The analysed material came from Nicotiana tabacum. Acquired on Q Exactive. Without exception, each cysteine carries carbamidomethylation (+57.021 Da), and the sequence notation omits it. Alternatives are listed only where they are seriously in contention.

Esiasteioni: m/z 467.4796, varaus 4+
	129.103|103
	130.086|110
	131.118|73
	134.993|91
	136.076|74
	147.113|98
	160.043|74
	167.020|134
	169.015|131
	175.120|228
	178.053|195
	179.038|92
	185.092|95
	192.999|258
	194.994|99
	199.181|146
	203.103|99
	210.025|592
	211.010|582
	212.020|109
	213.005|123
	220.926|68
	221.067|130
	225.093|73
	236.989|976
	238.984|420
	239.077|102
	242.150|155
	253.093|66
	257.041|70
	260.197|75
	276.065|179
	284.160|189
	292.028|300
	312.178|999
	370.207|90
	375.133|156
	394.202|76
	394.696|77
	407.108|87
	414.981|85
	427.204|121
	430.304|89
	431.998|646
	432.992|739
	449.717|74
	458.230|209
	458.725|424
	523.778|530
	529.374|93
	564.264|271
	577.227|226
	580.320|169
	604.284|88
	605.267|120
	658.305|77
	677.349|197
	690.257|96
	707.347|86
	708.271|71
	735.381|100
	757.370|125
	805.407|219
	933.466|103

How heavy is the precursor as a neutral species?
Multiplying (m/z − 1.00728) by 4 gives a neutral mass of 1865.889 Da.

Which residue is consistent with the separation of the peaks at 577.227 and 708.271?
Peak-to-peak difference 131.044; matches methionine (M), residue mass 131.040.

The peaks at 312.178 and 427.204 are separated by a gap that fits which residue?
The separation is 115.026, consistent with aspartate (D) at residue mass 115.027.

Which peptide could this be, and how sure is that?
TTVCDMIIQQLHDHR 0.99

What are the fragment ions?
175.120 [y(1)+], 185.092 [b(2)-H2O+], 203.103 [b(2)+], 284.160 [b(3)-H2O+], 312.178 [y(2)+], 370.207 [internal-IQQ], 375.133 [internal-VCD], 394.202 [y(6)-H2O++], 394.696 [y(6)-NH3++], 407.108 [internal-CDM], 427.204 [y(3)+], 458.230 [y(7)-H2O++], 458.725 [y(7)-NH3++], 523.778 [y(8)++], 564.264 [y(4)+], 577.227 [b(5)+], 580.320 [y(9)++], 677.349 [y(5)+], 690.257 [b(6)-H2O+], 708.271 [b(6)+], 805.407 [y(6)+], 933.466 [y(7)+]

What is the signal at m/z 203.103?
Ion: b(2)+. m/z: 203.103. Corresponds to the first 2 residues (TT), charge 1+.

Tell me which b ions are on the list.
b2, b5 and b6.